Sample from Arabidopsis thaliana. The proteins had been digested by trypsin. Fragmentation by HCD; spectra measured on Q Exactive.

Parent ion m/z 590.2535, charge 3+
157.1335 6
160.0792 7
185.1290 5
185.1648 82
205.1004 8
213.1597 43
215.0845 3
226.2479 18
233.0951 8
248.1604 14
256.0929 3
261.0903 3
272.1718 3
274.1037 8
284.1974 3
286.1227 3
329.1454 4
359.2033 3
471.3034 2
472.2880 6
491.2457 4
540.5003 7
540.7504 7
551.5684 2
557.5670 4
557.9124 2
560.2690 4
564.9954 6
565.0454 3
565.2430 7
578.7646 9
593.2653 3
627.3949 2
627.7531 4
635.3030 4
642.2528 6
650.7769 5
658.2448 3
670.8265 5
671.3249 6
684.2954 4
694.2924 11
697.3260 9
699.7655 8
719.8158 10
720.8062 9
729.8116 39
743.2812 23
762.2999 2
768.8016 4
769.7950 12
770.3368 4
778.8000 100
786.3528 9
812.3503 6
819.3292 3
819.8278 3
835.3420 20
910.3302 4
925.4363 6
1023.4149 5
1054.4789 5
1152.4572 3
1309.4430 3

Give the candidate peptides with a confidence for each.
VLASDMELDHS[Phospho]NETK
Estimated probability: 98%
Alternative assignments: none

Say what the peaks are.
m/z 248.1604: y2 +TK
m/z 491.2457: y4 +NE
m/z 658.2448: y5 +S[Phospho]
m/z 910.3302: y7 +DH
m/z 1023.4149: y8 +L
m/z 1152.4572: y9 +E
m/z 642.2528: y10 2+ +M
m/z 699.7655: y11 2+ +D
m/z 743.2812: y12 2+ +S
m/z 778.8000: y13 2+ +A
m/z 835.3420: y14 2+ +L
m/z 213.1597: b2 +VL
m/z 284.1974: b3 +A
m/z 560.2690: y5-H3PO4
m/z 697.3260: y6-H3PO4
m/z 812.3503: y7-H3PO4
m/z 925.4363: y8-H3PO4
m/z 1054.4789: y9-H3PO4
m/z 593.2653: y10-H3PO4 2+
m/z 650.7769: y11-H3PO4 2+
m/z 694.2924: y12-H3PO4 2+
m/z 729.8116: y13-H3PO4 2+
m/z 769.7950: y13-H2O 2+
m/z 786.3528: y14-H3PO4 2+
m/z 185.1648: a2
m/z 157.1335: LA-CO internal
m/z 185.1290: LA internal
m/z 233.0951: ME-CO internal
m/z 256.0929: ASD-H2O internal
m/z 261.0903: ME internal
m/z 274.1037: ASD internal

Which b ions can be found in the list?
b2 and b3.

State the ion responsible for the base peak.
The m/z 778.8000 peak is y13 2+, meaning the last 13 residues (ASDMELDHSNETK), charge 2+.

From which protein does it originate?
WRKY transcription factor 1 (WRKY1, Q9SI37), residues 7 to 21; number of other genes with the same peptide: 3.